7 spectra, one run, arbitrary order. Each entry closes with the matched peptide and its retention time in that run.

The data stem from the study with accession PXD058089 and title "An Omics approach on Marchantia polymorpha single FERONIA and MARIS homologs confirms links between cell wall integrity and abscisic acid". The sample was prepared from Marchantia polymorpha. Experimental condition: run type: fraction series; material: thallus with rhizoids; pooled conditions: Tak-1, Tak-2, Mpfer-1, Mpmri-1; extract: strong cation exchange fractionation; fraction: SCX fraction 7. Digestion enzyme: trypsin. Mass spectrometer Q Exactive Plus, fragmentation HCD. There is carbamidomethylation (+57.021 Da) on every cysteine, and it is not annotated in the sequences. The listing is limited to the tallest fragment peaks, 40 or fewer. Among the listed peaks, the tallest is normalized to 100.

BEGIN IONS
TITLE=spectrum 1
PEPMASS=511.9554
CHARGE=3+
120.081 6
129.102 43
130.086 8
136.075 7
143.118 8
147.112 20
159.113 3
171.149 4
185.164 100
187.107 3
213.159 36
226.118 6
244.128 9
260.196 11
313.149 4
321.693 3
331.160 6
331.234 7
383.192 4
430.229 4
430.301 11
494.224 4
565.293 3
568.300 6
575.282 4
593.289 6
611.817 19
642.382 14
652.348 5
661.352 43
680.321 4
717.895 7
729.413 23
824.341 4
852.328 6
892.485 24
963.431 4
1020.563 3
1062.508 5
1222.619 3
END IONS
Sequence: VIVSDKYSPDVAIK
Confidence: 99%
Marked peaks: y1-H2O+ at 129.102; y1-NH3+ at 130.086; imm Y at 136.075; y1+ at 147.112; int VS-CO at 159.113; a2+ at 185.164; int VS at 187.107; b2+ at 213.159; int DK at 244.128; y2+ at 260.196; int SDK-H2O at 313.149; b6++ at 321.693; int SDK at 331.160; y3+ at 331.234; int PDVA at 383.192; int VSDK at 430.229; y4+ at 430.301; int SDKY at 494.224; y10++ at 568.300; y11++ at 611.817; b6+ at 642.382; y12-H2O++ at 652.348; y12++ at 661.352; y13++ at 717.895; y7+ at 729.413; b8+ at 892.485; y9+ at 1020.563; y11+ at 1222.619
Eluted at 60.5 min

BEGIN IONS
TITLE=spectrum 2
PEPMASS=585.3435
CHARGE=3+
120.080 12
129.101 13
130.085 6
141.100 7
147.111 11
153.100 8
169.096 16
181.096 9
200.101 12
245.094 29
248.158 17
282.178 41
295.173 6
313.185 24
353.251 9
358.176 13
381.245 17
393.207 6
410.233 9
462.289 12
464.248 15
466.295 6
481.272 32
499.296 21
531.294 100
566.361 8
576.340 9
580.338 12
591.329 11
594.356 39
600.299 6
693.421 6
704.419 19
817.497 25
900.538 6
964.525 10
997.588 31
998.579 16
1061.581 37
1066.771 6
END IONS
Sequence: QALPALVPM[Oxidation]LLETLTK
Confidence: 99%
Marked peaks: y1-H2O+ at 129.101; y1-NH3+ at 130.085; int PA-CO at 141.100; y1+ at 147.111; int PA at 169.096; b2+ at 200.101; int PM[Oxidation] at 245.094; y2+ at 248.158; int ALP at 282.178; b3-H2O+ at 295.173; b3+ at 313.185; int PM[Oxidation]L at 358.176; int PALV at 381.245; b4-NH3+ at 393.207; b4+ at 410.233; y4+ at 462.289; b5-NH3+ at 464.248; b5+ at 481.272; y9-CH4SO++ at 499.296; y9++ at 531.294; a6+ at 566.361; b6-H2O+ at 576.340; y5+ at 591.329; b6+ at 594.356; int PM[Oxidation]LLE at 600.299; b7+ at 693.421; y6+ at 704.419; y7+ at 817.497; y8-CH4SO+ at 900.538; y8+ at 964.525; y9-CH4SO+ at 997.588; y9+ at 1061.581
Eluted at 98.8 min

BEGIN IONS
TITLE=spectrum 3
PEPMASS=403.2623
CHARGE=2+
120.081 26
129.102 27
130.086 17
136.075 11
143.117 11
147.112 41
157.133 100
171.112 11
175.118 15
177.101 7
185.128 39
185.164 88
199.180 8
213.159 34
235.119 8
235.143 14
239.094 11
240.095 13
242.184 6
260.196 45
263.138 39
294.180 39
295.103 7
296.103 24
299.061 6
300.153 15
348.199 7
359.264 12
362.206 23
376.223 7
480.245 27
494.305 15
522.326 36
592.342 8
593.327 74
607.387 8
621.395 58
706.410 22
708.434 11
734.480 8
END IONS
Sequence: ALVYVLK
Confidence: 99%
Marked peaks: y1-H2O+ at 129.102; y1-NH3+ at 130.086; imm Y at 136.075; y1+ at 147.112; a2+ at 157.133; b2+ at 185.128; y2-H2O+ at 242.184; y2+ at 260.196; y3+ at 359.264; int VYV at 362.206; int LVY at 376.223; y4+ at 522.326; y5+ at 621.395; y6+ at 734.480
Eluted at 61.7 min

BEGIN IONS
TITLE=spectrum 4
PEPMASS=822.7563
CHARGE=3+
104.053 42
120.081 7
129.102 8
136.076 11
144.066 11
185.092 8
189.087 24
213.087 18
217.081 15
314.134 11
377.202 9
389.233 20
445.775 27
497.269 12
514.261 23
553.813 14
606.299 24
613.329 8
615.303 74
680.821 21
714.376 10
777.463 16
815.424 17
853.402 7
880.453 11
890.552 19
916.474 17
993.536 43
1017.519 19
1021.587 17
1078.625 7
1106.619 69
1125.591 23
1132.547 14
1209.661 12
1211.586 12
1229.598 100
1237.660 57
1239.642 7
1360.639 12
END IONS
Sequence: DTPLARPEIIMPDTTTTVHTEK
Confidence: 99%
Marked peaks: imm M at 104.053; y1-H2O+ at 129.102; int PD-CO at 185.092; a2+ at 189.087; int PD at 213.087; b2+ at 217.081; b3+ at 314.134; y3+ at 377.202; b9++ at 497.269; y4+ at 514.261; b10++ at 553.813; y11-H2O++ at 606.299; y5+ at 613.329; y11++ at 615.303; y12++ at 680.821; y6+ at 714.376; y7+ at 815.424; b8+ at 880.453; y8+ at 916.474; b9+ at 993.536; y9+ at 1017.519; a10+ at 1078.625; b10+ at 1106.619; y20++ at 1125.591; y10+ at 1132.547; a11+ at 1209.661; y11-H2O+ at 1211.586; y11+ at 1229.598; b11+ at 1237.660; y12+ at 1360.639
Eluted at 74.1 min

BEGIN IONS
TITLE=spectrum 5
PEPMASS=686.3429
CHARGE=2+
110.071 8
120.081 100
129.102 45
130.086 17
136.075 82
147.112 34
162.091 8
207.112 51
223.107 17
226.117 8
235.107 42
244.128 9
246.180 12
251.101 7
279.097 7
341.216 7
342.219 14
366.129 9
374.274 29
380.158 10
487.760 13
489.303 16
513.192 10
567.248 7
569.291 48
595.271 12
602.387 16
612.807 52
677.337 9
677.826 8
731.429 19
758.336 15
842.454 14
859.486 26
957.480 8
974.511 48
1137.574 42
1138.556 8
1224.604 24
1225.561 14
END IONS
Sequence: FSYDQELDKVK
Confidence: 99%
Marked peaks: imm F at 120.081; y1-H2O+ at 129.102; y1-NH3+ at 130.086; imm Y at 136.075; y1+ at 147.112; a2+ at 207.112; int SY-CO at 223.107; b2+ at 235.107; int DK at 244.128; y2+ at 246.180; int SY at 251.101; int YD at 279.097; int SYD at 366.129; y3+ at 374.274; b3-H2O+ at 380.158; y8++ at 487.760; y4+ at 489.303; b4+ at 513.192; y9++ at 569.291; y5+ at 602.387; y10++ at 612.807; p-H2O++ at 677.337; p-NH3++ at 677.826; y6+ at 731.429; y7-NH3+ at 842.454; y7+ at 859.486; y8-NH3+ at 957.480; y8+ at 974.511; y9+ at 1137.574; y10+ at 1224.604; b10+ at 1225.561
Eluted at 58.5 min

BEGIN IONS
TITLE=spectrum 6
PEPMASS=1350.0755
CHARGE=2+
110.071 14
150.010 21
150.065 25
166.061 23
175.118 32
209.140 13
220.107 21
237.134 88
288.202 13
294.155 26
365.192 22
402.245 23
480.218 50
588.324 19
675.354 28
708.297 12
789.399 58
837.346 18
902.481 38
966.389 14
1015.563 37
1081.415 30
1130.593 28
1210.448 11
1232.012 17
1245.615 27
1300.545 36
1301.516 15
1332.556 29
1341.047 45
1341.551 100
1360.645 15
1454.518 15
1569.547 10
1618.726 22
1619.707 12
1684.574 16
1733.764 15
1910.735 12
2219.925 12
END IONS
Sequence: VHGADGGNEEDEEDDDIINSWNLR
Confidence: 99%
Marked peaks: imm H at 110.071; y1+ at 175.118; a2+ at 209.140; b2+ at 237.134; y2+ at 288.202; b3+ at 294.155; b4+ at 365.192; y3+ at 402.245; b5+ at 480.218; y4+ at 588.324; y5+ at 675.354; b8+ at 708.297; y6+ at 789.399; b9+ at 837.346; y7+ at 902.481; b10+ at 966.389; y8+ at 1015.563; b11+ at 1081.415; y9+ at 1130.593; b12+ at 1210.448; y22++ at 1232.012; y10+ at 1245.615; y23++ at 1300.545; p-NH3++ at 1341.551; y11+ at 1360.645; b14+ at 1454.518; b15+ at 1569.547; y13+ at 1618.726; b16+ at 1684.574; y14+ at 1733.764; b18+ at 1910.735; y19+ at 2219.925
Eluted at 79.4 min

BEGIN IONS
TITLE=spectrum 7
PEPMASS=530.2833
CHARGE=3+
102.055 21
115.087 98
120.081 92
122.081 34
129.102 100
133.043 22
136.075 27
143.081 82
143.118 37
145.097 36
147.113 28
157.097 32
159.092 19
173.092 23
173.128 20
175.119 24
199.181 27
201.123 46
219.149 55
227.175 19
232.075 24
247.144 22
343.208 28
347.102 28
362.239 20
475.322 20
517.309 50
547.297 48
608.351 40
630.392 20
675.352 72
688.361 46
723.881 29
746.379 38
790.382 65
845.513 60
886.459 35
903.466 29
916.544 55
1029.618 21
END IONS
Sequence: AAACGELAGLAEISKK
Confidence: 99%
Marked peaks: imm E at 102.055; a2+ at 115.087; y1-H2O+ at 129.102; imm C(cam) at 133.043; b2+ at 143.081; y1+ at 147.113; int CGE at 347.102; y3+ at 362.239; y4+ at 475.322; y12++ at 608.351; y13++ at 688.361; y14++ at 723.881; y8+ at 845.513; y9+ at 916.544; y10+ at 1029.618
Eluted at 66.8 min